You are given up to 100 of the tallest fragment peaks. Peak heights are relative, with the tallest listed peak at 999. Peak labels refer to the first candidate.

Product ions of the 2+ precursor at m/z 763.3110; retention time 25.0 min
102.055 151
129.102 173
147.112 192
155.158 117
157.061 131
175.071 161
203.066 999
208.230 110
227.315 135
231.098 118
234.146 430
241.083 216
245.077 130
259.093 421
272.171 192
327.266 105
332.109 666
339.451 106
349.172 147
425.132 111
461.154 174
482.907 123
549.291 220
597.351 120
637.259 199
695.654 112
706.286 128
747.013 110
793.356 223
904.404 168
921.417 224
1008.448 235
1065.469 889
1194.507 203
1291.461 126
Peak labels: 147.112: y1, 234.146: y2, 349.172: y3, 549.291: y5, 793.356: y7, 921.417: y8, 1008.448: y9, 1065.469: y10, 1194.507: y11, 203.066: b2, 332.109: b3, 461.154: b4, 129.102: y1-H2O, 175.071: a2, 231.098: internal EE-CO, 241.083: internal EE-H2O, 245.077: internal DE, 259.093: internal EE, 102.055: immonium E
Proposed sequence: SDEEGSQDESLDSK, confident, 99%
Mods: none
Calculated monoisotopic mass: 1524.6064 Da
Intensity explained: 74%
Cleavages seen: 10 of 13
From protein: Protein sel-1 homolog 1 (SEL1L, Q9UBV2)
Location: 23-36
Observed mass: 1524.607 Da

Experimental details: In terms of species, the sample is from Homo sapiens. Sample conditions: strain: MCF7; material: cell line. Fragmentation was carried out by HCD.